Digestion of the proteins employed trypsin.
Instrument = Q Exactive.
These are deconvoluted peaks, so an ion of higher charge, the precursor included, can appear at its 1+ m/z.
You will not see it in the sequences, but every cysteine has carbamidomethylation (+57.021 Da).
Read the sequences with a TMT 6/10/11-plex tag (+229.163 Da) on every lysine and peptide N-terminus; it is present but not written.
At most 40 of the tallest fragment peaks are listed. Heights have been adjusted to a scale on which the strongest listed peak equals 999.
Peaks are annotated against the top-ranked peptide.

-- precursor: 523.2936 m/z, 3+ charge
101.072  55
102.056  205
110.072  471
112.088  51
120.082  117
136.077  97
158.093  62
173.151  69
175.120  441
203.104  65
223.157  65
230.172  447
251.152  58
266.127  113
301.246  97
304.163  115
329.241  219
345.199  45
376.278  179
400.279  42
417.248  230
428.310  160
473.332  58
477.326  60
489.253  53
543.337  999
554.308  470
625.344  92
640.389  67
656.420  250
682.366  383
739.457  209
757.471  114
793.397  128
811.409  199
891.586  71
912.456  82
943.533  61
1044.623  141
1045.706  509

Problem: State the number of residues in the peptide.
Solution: 12 residues in total.

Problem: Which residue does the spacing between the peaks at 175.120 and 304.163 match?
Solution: The gap amounts to 129.043; the matching residue is glutamate (E) at residue mass 129.043.

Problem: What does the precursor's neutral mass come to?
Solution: The expression (m/z − 1.00728) × 3 evaluates to 1566.859 Da.

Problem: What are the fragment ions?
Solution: y1 (175.120), y2 (304.163), y3 (417.248), y4 (554.308), y5 (625.344), y6 (682.366), y7 (811.409), y8 (912.456), b1 (329.241), b2 (428.310), b3 (543.337), b4 (656.420), b5 (757.471), b7 (943.533), y1-NH3 (158.093), y7-H2O (793.397), b5-H2O (739.457), a1 (301.246), internal-HI-CO (223.157), internal-HI (251.152), internal-GAH (266.127), Imm-E (102.056), Imm-H (110.072), Imm-R-NH3 (112.088), intact tag (230.172)

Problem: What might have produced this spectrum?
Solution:
1. VVDLTEGAHIER [99%]

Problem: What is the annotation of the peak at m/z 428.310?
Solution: m/z 428.310 is assigned as b2, that is, the first 2 residues (VV), charge 1+.

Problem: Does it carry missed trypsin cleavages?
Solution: No, none.

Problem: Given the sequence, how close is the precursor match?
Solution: The m/z should be 523.2929 in theory, so the error is +1.3 ppm.

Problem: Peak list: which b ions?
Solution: b1, b2, b3, b4, b5 and b7.